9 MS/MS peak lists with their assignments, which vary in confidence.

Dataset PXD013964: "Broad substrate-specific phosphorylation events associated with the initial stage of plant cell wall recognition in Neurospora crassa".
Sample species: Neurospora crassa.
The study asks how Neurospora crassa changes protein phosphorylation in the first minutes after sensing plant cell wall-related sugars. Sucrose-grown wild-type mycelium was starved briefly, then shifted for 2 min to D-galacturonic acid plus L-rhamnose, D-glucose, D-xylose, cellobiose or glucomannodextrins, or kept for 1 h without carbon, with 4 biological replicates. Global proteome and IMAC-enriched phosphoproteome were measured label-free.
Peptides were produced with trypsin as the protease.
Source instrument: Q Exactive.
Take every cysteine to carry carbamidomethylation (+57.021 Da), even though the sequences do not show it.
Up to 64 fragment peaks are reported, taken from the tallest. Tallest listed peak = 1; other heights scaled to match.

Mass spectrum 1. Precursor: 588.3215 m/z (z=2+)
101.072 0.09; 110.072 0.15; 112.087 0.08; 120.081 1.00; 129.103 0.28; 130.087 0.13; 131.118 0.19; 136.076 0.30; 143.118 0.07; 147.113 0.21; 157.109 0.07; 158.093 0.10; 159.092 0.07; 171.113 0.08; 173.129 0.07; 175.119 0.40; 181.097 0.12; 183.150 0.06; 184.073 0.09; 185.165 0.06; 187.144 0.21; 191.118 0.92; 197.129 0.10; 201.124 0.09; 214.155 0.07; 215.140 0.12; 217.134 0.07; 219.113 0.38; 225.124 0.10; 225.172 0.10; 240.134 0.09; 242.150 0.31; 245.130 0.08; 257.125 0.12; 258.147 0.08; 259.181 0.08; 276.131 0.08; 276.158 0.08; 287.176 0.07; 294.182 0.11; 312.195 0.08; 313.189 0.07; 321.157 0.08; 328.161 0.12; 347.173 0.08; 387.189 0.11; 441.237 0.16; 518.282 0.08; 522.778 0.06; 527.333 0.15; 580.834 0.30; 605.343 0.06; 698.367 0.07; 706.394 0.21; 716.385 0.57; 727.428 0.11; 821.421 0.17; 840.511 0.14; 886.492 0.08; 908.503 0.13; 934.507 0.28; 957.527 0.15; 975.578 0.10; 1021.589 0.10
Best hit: AFAGLPTLEEK (prob. 99%)
Peak annotations: 147.11 is y1 | 276.16 is y2 | 518.28 is y4 | 716.39 is y6 | 886.49 is y8 | 957.53 is y9 | 219.11 is b2 | 347.17 is b4 | 129.10 is y1-18 | 130.09 is y1-17 | 258.15 is y2-18 | 387.19 is y3-18 | 698.37 is y6-18 | 191.12 is a2 | 242.15 is int. AGL | 294.18 is int. LPT-18 | 312.20 is int. LPT | 441.24 is int. PTLE | 120.08 is imm F

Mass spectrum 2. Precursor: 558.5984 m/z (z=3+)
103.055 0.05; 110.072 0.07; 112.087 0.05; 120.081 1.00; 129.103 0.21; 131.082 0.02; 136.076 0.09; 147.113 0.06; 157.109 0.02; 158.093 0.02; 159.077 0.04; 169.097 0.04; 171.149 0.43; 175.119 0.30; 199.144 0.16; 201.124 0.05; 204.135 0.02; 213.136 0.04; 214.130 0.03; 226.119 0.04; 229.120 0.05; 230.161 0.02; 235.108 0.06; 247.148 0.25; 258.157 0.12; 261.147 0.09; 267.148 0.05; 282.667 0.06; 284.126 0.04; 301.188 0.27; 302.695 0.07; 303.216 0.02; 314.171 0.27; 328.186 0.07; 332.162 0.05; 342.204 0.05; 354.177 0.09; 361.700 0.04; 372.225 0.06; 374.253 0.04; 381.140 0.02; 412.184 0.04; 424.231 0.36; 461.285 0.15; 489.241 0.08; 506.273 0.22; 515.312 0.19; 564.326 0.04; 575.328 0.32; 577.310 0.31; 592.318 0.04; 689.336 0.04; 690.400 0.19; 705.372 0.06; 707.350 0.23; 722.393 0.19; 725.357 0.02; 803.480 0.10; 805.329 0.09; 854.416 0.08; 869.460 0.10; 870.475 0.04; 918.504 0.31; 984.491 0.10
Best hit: RTPS[Phospho]PADFFNSAKR (prob. 98%)
Peak annotations: 175.12 is y1 | 303.22 is y2 | 374.25 is y3 | 461.29 is y4 | 575.33 is y5 | 722.39 is y6 | 361.70 is y6^2+ | 869.46 is y7 | 984.49 is y8 | 258.16 is b2 | 805.33 is b7 | 157.11 is y1-18 | 158.09 is y1-17 | 705.37 is y6-17 | 424.23 is b4-98 | 261.15 is b5-98^2+ | 592.32 is b6-98 | 707.35 is b7-98 | 354.18 is b7-98^2+ | 854.42 is b8-98 | 230.16 is a2 | 131.08 is int. SA-28 | 159.08 is int. SA | 169.10 is int. PA | 284.13 is int. PAD | 112.09 is imm R-17 | 120.08 is imm F

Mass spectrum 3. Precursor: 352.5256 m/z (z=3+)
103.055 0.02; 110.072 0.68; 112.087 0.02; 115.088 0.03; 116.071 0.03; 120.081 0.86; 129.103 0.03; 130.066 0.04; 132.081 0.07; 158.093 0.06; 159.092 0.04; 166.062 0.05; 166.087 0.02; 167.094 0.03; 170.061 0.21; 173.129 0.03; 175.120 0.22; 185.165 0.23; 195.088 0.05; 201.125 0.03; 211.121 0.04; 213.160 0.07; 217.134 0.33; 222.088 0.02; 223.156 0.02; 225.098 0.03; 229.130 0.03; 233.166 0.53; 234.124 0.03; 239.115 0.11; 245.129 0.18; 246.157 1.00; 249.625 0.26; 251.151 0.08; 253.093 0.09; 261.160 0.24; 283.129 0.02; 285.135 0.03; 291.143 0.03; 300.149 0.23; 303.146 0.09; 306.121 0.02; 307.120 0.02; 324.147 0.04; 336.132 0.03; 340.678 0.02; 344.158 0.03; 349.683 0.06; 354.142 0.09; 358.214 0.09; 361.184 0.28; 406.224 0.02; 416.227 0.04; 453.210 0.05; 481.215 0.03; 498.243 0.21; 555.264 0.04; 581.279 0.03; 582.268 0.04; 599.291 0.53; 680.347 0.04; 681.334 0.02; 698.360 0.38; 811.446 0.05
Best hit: VLYYRDAR (prob. 98%)
Peak annotations: 175.12 is y1 | 246.16 is y2 | 361.18 is y3 | 680.35 is y5 | 340.68 is y5^2+ | 213.16 is b2 | 158.09 is y1-17 | 229.13 is y2-17 | 344.16 is y3-17 | 358.21 is b3-18 | 185.17 is a2 | 112.09 is imm R-17

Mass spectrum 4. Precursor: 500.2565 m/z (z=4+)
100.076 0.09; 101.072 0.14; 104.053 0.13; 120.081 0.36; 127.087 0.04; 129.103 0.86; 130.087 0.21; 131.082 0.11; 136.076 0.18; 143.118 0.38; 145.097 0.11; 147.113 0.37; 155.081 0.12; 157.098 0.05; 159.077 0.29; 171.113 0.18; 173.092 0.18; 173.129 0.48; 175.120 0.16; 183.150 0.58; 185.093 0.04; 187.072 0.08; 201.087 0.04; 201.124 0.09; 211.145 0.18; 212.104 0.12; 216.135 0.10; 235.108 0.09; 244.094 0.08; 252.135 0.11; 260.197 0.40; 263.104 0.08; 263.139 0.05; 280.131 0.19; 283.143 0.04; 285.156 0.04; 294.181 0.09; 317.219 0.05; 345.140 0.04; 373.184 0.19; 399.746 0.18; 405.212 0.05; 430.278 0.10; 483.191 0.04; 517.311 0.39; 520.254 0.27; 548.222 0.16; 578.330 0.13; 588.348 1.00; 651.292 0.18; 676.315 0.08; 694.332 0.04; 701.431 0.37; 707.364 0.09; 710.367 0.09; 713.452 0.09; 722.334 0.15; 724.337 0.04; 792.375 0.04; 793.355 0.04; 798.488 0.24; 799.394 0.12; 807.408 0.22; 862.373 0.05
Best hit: VATGADFSKADKPGMFDLK (prob. 90%)
Peak annotations: 147.11 is y1 | 260.20 is y2 | 807.41 is y7 | 171.11 is b2 | 129.10 is y1-18 | 130.09 is y1-17 | 143.12 is a2 | 244.09 is int. GAD | 345.14 is int. TGAD | 548.22 is int. PGMFD | 104.05 is imm M | 120.08 is imm F

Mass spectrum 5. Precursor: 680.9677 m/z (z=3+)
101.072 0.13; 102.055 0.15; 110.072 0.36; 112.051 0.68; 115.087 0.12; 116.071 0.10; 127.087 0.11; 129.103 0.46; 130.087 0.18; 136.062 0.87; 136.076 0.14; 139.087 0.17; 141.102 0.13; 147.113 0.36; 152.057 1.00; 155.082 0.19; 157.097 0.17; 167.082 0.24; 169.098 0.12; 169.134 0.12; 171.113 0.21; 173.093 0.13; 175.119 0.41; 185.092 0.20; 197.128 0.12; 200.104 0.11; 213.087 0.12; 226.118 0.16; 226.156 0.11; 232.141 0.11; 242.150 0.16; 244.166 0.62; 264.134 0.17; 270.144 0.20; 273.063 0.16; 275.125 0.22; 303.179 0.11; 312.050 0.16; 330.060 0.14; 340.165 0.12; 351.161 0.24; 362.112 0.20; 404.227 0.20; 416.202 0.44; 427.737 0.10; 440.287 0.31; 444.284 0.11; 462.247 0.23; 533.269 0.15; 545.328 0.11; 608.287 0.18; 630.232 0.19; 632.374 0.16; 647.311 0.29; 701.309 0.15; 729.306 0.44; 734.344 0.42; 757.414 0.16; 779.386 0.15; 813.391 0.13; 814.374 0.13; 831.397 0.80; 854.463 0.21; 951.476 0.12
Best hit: LGAANSDS[Phospho]VDSLPSNETAGR (prob. 40%) or LGAANSDSVDS[Phospho]LPSNETAGR (prob. 40%) or LGAANS[Phospho]DSVDSLPSNETAGR (prob. 15%)
Peak annotations under the best match: 175.12 is y1 | 232.14 is y2 | 303.18 is y3 | 404.23 is y4 | 533.27 is y5 | 647.31 is y6 | 734.34 is y7 | 831.40 is y8 | 416.20 is y8^2+ | 171.11 is b2 | 242.15 is b3 | 813.39 is y8-18 | 814.37 is y8-17 | 200.10 is int. GAA | 102.06 is imm E

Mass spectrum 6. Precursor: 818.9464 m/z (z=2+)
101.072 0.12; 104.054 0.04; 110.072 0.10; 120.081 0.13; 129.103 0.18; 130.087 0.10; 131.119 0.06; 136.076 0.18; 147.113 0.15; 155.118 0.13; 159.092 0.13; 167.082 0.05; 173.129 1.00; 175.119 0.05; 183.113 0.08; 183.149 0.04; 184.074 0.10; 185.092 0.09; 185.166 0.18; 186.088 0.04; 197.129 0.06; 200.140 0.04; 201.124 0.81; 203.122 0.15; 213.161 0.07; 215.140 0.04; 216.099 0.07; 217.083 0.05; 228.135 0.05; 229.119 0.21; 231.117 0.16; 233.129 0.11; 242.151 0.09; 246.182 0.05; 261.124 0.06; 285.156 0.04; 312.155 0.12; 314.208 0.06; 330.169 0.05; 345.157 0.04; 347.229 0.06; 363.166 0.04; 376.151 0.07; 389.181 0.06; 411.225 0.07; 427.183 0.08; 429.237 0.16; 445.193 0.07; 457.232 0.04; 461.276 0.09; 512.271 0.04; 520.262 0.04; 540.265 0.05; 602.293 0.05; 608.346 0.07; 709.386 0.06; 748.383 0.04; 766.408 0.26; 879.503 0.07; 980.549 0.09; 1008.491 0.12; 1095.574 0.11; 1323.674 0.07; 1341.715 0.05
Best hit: TVIDIDTIGTFNTVK (prob. 99%)
Peak annotations: 147.11 is y1 | 246.18 is y2 | 347.23 is y3 | 461.28 is y4 | 608.35 is y5 | 709.39 is y6 | 766.41 is y7 | 879.50 is y8 | 980.55 is y9 | 1095.57 is y10 | 1323.67 is y12 | 201.12 is b2 | 314.21 is b3 | 429.24 is b4 | 129.10 is y1-18 | 130.09 is y1-17 | 183.11 is b2-18 | 411.23 is b4-18 | 173.13 is a2 | 185.17 is int. VI-28 | 197.13 is int. TI-18 | 213.16 is int. VI | 215.14 is int. TI | 216.10 is int. NT | 217.08 is int. DT | 229.12 is int. ID | 312.16 is int. IDT-18 | 330.17 is int. IDT | 345.16 is int. TFN-18 | 363.17 is int. TFN | 445.19 is int. DIDT | 457.23 is int. IDID | 120.08 is imm F

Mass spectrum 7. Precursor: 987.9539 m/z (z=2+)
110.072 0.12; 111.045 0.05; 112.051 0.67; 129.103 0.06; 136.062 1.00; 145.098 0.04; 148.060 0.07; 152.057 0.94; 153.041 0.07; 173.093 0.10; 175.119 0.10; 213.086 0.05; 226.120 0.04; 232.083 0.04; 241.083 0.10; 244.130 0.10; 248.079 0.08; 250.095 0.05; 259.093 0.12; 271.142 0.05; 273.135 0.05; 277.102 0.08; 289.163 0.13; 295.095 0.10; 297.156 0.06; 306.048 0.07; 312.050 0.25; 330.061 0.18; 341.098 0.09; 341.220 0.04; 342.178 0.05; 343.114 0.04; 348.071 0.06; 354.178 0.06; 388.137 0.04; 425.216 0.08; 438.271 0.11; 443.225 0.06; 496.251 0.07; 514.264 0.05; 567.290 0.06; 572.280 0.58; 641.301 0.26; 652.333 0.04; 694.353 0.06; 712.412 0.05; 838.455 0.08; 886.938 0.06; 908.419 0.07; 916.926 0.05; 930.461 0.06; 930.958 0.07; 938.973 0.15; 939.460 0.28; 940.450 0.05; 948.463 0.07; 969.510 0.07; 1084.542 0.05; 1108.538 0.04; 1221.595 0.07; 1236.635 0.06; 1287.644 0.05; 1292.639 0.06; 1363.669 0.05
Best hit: TAAAGAAAAHDSLKS[Phospho]PGENR (prob. 99%)
Peak annotations: 175.12 is y1 | 289.16 is y2 | 572.28 is y5 | 173.09 is b2 | 244.13 is b3 | 443.23 is b6 | 514.26 is b7 | 908.42 is b11 | 1108.54 is b13 | 1236.64 is b14 | 641.30 is y6-98 | 969.51 is y9-98 | 1084.54 is y10-98 | 1221.60 is y11-98 | 1292.64 is y12-98 | 1363.67 is y13-98 | 226.12 is b3-18 | 297.16 is b4-18 | 354.18 is b5-18 | 425.22 is b6-18 | 496.25 is b7-18 | 567.29 is b8-18 | 145.10 is a2 | 938.97 is p-98^2+ | 271.14 is int. AAAG | 110.07 is imm H

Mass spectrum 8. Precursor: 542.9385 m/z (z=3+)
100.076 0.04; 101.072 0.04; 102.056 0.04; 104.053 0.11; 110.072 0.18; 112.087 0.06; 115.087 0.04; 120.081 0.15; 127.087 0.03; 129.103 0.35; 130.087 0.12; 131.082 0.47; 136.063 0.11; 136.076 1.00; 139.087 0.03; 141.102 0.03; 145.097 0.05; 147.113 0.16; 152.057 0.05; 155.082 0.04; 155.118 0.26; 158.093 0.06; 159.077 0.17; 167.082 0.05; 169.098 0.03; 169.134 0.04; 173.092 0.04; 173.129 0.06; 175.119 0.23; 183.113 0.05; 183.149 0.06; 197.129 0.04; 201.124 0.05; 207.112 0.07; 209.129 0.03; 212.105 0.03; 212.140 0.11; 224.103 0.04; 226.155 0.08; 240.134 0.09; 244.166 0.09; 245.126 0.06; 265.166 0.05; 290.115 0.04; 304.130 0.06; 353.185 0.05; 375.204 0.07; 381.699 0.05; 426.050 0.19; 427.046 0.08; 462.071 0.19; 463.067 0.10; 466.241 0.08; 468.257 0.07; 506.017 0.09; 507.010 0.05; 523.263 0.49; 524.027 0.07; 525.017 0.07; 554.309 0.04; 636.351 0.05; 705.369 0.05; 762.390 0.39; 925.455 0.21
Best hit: ATS[Phospho]PVRQPELPSHK (prob. 55%) or AT[Phospho]SPVRQPELPSHK (prob. 5%)
Peak annotations under the best match: 147.11 is y1 | 468.26 is y4 | 173.09 is b2 | 129.10 is y1-18 | 130.09 is y1-17 | 155.08 is b2-18 | 145.10 is a2 | 101.07 is imm Q | 102.06 is imm E | 110.07 is imm H | 112.09 is imm R-17

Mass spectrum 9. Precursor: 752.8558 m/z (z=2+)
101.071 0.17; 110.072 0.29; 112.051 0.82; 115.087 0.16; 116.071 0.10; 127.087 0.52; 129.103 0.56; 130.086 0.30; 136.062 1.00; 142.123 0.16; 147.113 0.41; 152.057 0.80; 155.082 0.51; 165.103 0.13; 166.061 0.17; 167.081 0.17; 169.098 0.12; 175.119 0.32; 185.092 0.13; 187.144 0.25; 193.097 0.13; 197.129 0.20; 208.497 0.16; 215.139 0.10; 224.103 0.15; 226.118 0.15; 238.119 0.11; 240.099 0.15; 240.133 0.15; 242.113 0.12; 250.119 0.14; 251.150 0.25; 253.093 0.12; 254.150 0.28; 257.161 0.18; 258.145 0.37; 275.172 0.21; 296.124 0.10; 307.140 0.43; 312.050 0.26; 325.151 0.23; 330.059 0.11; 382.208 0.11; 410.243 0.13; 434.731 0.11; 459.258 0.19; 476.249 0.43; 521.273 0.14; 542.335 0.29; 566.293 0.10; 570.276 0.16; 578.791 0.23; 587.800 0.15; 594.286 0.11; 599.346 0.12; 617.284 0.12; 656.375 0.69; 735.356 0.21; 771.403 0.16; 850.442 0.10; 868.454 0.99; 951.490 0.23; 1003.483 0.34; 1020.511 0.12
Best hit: LTGPST[Phospho]PDGGPGLQK (prob. 98%)
Peak annotations: 147.11 is y1 | 275.17 is y2 | 542.34 is y5 | 599.35 is y6 | 656.38 is y7 | 771.40 is y8 | 868.45 is y9 | 434.73 is y9^2+ | 617.28 is y12^2+ | 215.14 is b2 | 129.10 is y1-18 | 130.09 is y1-17 | 257.16 is y2-18 | 258.15 is y2-17 | 850.44 is y9-18 | 951.49 is y10-98 | 476.25 is y10-98^2+ | 197.13 is b2-18 | 254.15 is b3-18 | 187.14 is a2 | 224.10 is int. GPS-18 | 242.11 is int. GPS | 101.07 is imm Q